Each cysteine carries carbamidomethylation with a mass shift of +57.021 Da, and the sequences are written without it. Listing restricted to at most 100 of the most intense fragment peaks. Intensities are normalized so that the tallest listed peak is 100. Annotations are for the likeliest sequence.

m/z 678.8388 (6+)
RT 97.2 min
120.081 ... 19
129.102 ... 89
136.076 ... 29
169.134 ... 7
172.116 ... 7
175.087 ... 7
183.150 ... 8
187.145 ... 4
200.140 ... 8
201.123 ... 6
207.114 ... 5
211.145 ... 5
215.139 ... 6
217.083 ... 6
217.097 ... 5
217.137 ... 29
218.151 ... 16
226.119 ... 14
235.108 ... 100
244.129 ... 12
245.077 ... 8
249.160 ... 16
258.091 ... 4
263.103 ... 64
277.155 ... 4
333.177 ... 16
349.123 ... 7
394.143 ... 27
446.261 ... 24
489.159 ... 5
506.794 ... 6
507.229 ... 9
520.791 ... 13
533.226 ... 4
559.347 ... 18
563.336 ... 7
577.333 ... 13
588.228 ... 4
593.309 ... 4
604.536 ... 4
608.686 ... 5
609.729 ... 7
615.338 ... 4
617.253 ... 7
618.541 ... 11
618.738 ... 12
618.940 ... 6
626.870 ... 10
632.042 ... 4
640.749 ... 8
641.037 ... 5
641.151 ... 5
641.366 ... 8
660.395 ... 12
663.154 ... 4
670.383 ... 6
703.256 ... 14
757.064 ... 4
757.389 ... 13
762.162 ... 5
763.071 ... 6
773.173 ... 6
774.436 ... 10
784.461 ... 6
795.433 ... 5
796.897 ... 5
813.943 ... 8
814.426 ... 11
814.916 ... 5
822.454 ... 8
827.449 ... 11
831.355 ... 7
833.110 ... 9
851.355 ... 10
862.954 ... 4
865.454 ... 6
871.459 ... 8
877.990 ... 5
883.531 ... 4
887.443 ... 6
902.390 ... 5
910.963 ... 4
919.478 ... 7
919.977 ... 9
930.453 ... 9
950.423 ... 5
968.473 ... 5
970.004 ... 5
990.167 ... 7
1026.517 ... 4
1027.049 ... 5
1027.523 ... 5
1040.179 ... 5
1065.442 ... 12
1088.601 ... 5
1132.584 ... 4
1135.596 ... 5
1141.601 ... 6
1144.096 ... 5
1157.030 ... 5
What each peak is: y2+ at 218.151 | y3+ at 333.177 | y4+ at 446.261 | y5+ at 559.347 | y6+ at 660.395 | y7+ at 774.436 | y10+ at 1088.601 | y20++ at 1144.096 | y20+++ at 763.071 | y22+++ at 833.110 | y23+++ at 871.459 | b2+ at 263.103 | b3+ at 394.143 | b4+ at 507.229 | y2-H2O+ at 200.140 | y2-NH3+ at 201.123 | y20-NH3++ at 1135.596 | a2+ at 235.108 | int PCCA at 489.159 | int PCCAV at 588.228 | int PCCAVD at 703.256 | F immonium at 120.081 | Y immonium at 136.076
Best candidate: DFMLYAKPCCAVDPIENEEDRKKAVSNINTLLDKA (90%)
Bonds covered: 13 of 34 | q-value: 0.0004 | Measured neutral mass: 4066.989 Da

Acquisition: The digest was prepared with Asp-N. Peptides were fragmented with HCD and the spectra were recorded on Orbitrap Exploris 480.